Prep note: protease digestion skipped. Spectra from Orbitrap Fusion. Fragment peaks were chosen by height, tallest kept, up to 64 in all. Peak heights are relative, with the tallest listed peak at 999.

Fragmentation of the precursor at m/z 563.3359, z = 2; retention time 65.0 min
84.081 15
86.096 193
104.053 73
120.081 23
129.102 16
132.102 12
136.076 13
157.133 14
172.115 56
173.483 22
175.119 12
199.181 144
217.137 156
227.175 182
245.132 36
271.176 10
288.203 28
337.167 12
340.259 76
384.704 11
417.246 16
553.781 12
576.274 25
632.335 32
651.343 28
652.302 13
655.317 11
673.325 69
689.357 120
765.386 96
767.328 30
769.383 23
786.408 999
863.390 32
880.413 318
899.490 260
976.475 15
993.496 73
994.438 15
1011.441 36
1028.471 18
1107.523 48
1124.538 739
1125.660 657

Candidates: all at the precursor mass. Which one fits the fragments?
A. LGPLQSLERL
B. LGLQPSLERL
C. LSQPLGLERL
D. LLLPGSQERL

Option D.

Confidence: 99%
Interpreted peaks: 86.10 [immonium L/I], 132.10 [y1], 199.18 [a2], 227.18 [b2], 271.18 [y2-NH3], 288.20 [y2], 340.26 [b3], 384.70 [y7-H2O++], 417.25 [y3], 632.34 [y5], 655.32 [PGSQER internal], 689.36 [y6], 769.38 [y7-NH3], 786.41 [y7], 899.49 [y8], 1125.66 [precursor]
Likely co-fragmented peptide: MLDNSFERL, 2+, precursor 562.78. Ions: 245.13 [b2], 651.34 [y5], 765.39 [y6], 880.41 [y7], 993.50 [y8]